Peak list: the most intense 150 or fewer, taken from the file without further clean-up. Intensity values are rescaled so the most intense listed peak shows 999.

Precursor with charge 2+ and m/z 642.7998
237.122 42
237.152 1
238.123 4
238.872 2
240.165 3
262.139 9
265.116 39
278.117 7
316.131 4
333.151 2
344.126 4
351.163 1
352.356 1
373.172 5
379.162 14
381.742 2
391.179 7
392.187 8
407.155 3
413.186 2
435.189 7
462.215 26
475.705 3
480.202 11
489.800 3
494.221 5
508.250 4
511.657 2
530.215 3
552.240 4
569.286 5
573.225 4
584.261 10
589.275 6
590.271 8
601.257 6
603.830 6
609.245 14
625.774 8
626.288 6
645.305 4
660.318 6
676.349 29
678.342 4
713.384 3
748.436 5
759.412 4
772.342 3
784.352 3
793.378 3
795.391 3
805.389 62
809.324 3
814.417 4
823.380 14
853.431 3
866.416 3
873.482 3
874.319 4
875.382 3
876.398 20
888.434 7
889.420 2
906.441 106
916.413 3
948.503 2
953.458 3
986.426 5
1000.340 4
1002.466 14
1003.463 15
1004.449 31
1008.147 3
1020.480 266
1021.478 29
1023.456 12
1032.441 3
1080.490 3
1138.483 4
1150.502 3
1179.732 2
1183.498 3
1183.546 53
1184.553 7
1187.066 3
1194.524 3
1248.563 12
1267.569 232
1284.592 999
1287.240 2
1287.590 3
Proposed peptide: TYNTEK(+86.04)AEDK (0.90)
PTMs: hydroxyisobutyrylation on K6 | Molecular formula: C54H85N13O23 | Cleavages seen: 9 of 9 | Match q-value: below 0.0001 | Organism: Mus musculus | Observed mass: 1283.585 Da | Order taken from the database: none
Ion assignments: 1284.59: precursor+, 1020.48: y8+, 906.44: y7+, 805.39: y6+, 1183.55: y9+, 237.12: a2+, 265.12: b2+, 1021.48: y8+ iso1, 676.35: y5+, 462.22: y4+, 876.40: b7-H2O+, 1003.46: y8-NH3+, 379.16: b3+, 1002.47: y8-H2O+, 823.38: b6+, 609.25: b5+, 1023.46: b8+, 480.20: b4+, 262.14: y2+, 391.18: y3+, 1184.55: y9+ iso1, 888.43: y7-H2O+, 373.17: y3-H2O+, 1138.48: b9+, 238.12: a2+ iso1, 889.42: y7-NH3+, 351.16: a3+

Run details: Source species: Mus musculus. Experimental condition: material: kidney. Peptides were generated by digestion with trypsin. Source instrument: timsTOF Pro. Charge deconvolution was applied to those fragments whose charge was readable.